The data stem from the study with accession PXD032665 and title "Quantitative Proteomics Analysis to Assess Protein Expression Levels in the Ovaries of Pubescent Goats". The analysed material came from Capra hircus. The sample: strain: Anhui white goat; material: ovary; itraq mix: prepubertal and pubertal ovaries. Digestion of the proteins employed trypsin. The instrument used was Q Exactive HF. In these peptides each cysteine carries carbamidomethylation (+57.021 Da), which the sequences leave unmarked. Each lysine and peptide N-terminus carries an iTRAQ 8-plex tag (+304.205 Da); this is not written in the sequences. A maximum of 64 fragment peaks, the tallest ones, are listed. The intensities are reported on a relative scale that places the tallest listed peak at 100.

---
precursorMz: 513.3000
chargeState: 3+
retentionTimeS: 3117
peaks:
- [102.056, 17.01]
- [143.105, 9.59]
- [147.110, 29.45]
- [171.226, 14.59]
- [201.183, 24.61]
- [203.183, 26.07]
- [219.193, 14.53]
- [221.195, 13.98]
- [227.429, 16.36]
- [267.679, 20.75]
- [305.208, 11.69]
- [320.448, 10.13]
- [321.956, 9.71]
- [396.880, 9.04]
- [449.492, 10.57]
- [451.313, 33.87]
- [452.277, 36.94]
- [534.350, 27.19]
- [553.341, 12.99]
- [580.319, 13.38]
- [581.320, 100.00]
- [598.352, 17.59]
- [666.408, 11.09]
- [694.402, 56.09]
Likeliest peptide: FELFVM[Oxidation]K 98%
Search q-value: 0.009; Observed mass: 1536.878 Da; Order not fixed by the main ion series: F4-V5
Peaks accounted for:
305.21,whole tag
451.31,y1
452.28,b1
534.35,y2-CH4SO
581.32,b2
598.35,y2
666.41,a3
694.40,b3